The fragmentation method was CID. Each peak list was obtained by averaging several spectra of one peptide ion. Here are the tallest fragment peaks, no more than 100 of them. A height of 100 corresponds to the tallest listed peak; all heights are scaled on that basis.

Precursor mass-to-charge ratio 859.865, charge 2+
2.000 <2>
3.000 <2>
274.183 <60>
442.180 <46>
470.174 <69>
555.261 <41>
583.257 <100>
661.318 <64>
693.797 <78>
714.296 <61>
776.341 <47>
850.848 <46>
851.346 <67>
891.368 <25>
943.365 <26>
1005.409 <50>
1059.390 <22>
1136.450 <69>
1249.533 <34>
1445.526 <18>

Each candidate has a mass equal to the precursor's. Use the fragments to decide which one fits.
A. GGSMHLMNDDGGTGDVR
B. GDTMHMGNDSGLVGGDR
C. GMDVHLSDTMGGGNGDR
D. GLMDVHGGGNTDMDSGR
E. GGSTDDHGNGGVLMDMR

A (GGSMHLMNDDGGTGDVR). Matched b and y fragment ions: 13 for A, 0 for B, 0 for C, 0 for D and 0 for E.

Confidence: 99%
Annotation: y2 274.183, a5 442.180, b5 470.174, a6 555.261, b6 583.257, y7 661.318, y13^2 693.797, b7 714.296, y8 776.341, precursor-H2O^2 850.848, precursor-NH3^2 851.346, y9 891.368, b9 943.365, y10 1005.409, y11 1136.450, y12 1249.533, b15 1445.526